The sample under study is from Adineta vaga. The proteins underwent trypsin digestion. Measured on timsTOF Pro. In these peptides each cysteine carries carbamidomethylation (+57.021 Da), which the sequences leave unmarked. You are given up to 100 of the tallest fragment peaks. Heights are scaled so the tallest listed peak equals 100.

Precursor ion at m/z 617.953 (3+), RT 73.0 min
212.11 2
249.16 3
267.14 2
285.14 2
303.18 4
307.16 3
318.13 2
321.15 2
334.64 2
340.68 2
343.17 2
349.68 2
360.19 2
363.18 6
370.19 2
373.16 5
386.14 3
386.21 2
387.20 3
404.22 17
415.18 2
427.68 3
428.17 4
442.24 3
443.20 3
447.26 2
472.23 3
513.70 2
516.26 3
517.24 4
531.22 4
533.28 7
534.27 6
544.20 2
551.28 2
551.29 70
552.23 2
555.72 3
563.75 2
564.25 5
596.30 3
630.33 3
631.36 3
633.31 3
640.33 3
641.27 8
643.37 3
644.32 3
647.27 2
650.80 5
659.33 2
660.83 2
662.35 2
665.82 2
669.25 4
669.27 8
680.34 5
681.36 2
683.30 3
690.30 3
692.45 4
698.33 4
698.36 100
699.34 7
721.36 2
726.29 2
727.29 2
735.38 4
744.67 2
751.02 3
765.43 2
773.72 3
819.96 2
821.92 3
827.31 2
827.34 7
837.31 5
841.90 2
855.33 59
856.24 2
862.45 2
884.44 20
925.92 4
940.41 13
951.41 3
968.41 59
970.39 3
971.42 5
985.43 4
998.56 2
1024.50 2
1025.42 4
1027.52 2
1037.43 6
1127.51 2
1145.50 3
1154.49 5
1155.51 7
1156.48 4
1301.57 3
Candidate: (pyro)-QADSFHGELWFFTQR (near certain)
Modifications: cyclisation to pyroglutamate on the N-terminus | Formula: C87H114N22O24 | Calculated monoisotopic mass: 1850.8376 Da | Explained intensity: 65% | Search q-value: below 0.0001 | Neutral mass: 1850.837 Da
Assigned peaks: 267.14 = y4-H2O++, 285.14 = internal FH, 303.18 = y2, 340.68 = y5-H2O++, 349.68 = y5++, 386.21 = y3-H2O, 387.20 = y3-NH3, 404.22 = y3, 428.17 = b8++, 533.28 = y4-H2O, 534.27 = y4-NH3, 551.29 = y4, 641.27 = a6, 660.83 = y10++, 669.27 = b6, 680.34 = y5-H2O, 698.36 = y5, 726.29 = b7, 827.34 = a8, 837.31 = b8-H2O, 855.33 = b8, 884.44 = y6, 940.41 = a9, 968.41 = b9, 1154.49 = b10, 1301.57 = b11